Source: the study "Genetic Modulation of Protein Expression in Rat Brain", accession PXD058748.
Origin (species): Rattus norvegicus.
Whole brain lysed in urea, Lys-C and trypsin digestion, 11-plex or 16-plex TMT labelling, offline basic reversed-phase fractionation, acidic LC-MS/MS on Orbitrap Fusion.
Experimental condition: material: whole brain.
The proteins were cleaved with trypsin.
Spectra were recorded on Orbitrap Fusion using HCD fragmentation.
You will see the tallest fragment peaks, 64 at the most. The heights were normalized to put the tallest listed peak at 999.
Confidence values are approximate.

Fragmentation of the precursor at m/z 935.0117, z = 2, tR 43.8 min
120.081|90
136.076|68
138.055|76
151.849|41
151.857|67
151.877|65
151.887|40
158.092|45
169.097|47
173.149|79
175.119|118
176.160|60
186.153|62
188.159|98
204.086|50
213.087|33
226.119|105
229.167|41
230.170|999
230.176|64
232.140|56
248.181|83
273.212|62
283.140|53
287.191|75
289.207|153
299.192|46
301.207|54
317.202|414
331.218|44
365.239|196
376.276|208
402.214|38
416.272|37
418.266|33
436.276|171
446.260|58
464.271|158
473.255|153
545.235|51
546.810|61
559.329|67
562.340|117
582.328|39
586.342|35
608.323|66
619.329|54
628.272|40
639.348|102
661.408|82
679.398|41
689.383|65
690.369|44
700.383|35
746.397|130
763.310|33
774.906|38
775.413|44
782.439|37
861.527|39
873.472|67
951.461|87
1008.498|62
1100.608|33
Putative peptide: [TMT6plex]-SFPQGFDTVVGEK[TMT6plex]
Estimated probability: 99%
Calculated mass: 1868.0086 Da; Precursor error: +0.2 ppm; Explained intensity: 49%; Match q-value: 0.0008; Species: Rattus norvegicus
Fragment annotation:
mz,ion
376.276,y1+ +K[TMT6plex]
562.340,y3+ +GE
661.408,y4+ +V
861.527,y6+ +TV
317.202,b1+ +[TMT6plex]-S
464.271,b2+ +F
689.383,b4+ +PQ
746.397,b5+ +G
1008.498,b7+ +FD
446.260,b2-H2O+
289.207,a1+
436.276,a2+
283.140,int PQG
545.235,int PQGFD
120.081,imm F
230.170,cleaved tag